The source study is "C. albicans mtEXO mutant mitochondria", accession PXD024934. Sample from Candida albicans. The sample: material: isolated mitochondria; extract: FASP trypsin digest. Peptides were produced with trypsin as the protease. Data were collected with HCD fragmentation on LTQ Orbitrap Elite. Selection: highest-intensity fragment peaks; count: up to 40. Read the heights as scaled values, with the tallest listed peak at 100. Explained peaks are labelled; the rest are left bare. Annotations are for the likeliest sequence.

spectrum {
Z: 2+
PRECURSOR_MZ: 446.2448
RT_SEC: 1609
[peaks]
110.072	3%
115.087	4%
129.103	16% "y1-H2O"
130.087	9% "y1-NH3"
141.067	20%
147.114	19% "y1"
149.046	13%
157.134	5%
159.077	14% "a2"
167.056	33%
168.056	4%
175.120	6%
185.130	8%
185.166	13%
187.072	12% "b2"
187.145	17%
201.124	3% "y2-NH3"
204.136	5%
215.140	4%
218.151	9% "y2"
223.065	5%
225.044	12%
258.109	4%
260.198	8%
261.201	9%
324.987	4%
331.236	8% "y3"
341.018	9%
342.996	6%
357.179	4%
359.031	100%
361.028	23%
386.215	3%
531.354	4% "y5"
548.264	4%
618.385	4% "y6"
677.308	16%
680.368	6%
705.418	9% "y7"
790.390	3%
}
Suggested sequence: ADSSTVLAK
Probability correct: 99%
Chemical formula: C37H66N10O15; Theoretical neutral mass: 890.4709 Da; Precursor mass error: +4.6 ppm; Bonds covered: 6 of 8; From protein: Probable circularly permuted 1,3-beta-glucanase PGA52 (PGA52, Q59L72); Residues: 147-155; Organism: Candida albicans; Observed mass: 890.475 Da